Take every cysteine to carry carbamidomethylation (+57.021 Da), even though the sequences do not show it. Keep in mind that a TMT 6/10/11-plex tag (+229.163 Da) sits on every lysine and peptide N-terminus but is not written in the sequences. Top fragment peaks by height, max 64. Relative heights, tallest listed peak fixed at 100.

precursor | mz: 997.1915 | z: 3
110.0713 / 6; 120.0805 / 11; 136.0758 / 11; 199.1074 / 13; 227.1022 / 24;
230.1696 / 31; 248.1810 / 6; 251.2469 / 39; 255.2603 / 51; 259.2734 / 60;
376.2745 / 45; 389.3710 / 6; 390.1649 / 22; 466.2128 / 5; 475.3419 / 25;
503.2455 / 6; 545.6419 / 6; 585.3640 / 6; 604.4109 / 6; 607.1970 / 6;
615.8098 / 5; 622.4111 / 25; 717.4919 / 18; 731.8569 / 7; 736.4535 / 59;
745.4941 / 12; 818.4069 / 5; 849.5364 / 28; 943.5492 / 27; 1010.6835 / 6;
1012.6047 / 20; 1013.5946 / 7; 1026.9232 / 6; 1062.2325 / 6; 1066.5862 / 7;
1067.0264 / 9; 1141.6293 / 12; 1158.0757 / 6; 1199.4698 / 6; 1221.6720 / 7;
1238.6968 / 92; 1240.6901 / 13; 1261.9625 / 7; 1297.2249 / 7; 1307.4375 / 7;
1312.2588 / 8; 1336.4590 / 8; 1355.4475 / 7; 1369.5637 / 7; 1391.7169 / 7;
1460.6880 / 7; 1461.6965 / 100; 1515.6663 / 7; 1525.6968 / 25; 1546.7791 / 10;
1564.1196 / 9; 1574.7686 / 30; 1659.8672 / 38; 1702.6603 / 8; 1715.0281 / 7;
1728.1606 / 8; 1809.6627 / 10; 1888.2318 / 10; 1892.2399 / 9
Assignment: RVFIM(ox)DNCEDLIPEYLNFVK (0.99)
Modifications: oxidation on M5; Chemical formula: C130[13C]8H215N29[15N]2O38S2; Error: +1.1 ppm; Matched intensity: 52%; Observed mass: 2988.553 Da
Explained peaks:
- 120.0805: Imm-F
- 136.0758: Imm-Y
- 230.1696: whole tag
- 376.2745: y1
- 390.1649: internal PEY
- 475.3419: y2
- 503.2455: internal IPEY
- 604.4109: a3
- 622.4111: y3
- 717.4919: a4
- 736.4535: y4
- 745.4941: b4
- 849.5364: y5
- 943.5492: b6-CH4SO
- 1012.6047: y6
- 1221.6720: y8-NH3
- 1238.6968: y8
- 1461.6965: b10-CH4SO
- 1525.6968: b10

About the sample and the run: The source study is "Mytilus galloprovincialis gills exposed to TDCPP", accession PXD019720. Species of origin: Mytilus galloprovincialis. Sample conditions: run type: fraction series; material: gills; mixed conditions: control, solvent control (acetone) and TDCPP 10 µg/L at 7 and 28 days; extract: high pH reversed-phase peptide fraction; fraction: fraction 6. Peptides were generated by digestion with trypsin. The peptides were measured on LTQ Orbitrap Elite.